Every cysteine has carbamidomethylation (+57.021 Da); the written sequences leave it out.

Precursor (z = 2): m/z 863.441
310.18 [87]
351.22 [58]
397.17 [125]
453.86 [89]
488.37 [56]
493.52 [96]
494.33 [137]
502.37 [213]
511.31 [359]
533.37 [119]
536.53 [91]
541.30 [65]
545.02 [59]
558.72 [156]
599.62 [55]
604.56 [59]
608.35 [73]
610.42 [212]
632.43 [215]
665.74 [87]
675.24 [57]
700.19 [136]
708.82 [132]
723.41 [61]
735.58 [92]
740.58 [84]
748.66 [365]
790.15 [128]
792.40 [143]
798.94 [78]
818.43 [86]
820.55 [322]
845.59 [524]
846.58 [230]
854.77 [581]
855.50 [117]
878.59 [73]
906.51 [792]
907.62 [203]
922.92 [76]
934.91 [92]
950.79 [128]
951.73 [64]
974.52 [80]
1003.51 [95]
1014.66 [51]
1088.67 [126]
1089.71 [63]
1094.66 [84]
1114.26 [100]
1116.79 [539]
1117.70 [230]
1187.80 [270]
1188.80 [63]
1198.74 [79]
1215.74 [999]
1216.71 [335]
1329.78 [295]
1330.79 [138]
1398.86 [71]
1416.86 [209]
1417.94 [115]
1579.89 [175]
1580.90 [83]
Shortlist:
1. RGFTAVCNPLVNSYK (confidence 0.99)
PTMs: only the fixed ones
Theoretical neutral mass: 1724.8668 Da
Backbone bonds with an ion: 10 of 14
Precursor neutral mass: 1724.867 Da
Peptide ends: one end was not made by the enzyme
Residues whose order the peaks leave open: R1-A5
Ions assigned:
  310.18 y2+
  397.17 y3+
  453.86 b8++
  494.33 y4-NH3+
  502.37 b9++
  511.31 y4+
  533.37 b5+
  604.56 a6+
  608.35 b11++
  610.42 y5+
  632.43 b6+
  723.41 y6+
  792.40 b7+
  820.55 y7+
  854.77 precursor-H2O++
  878.59 a8+
  906.51 b8+
  907.62 b8+ isotope
  1003.51 b9+
  1088.67 a10+
  1094.66 y9+
  1116.79 b10+
  1117.70 b10+ isotope
  1198.74 b11-NH3+
  1215.74 b11+
  1216.71 b11+ isotope
  1329.78 b12+
  1330.79 b12+ isotope
  1398.86 b13-H2O+
  1416.86 b13+
  1417.94 b13+ isotope
  1579.89 b14+
  1580.90 b14+ isotope

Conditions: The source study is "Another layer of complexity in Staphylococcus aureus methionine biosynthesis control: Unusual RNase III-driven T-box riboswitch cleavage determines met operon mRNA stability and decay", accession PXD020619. Sample: Staphylococcus aureus subsp. aureus str. Newman. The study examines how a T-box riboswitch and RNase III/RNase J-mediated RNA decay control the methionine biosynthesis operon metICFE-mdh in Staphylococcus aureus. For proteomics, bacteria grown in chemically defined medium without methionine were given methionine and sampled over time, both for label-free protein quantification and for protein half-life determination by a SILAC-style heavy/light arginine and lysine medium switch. Experimental condition: strain: Newman; material: cells; medium: chemically defined medium without methionine; treatment: methionine addition after methionine deprivation; dose: 10 mM methionine. Digestion protease: trypsin. Fragments were measured at unit resolution, so match them within 0.5 m/z.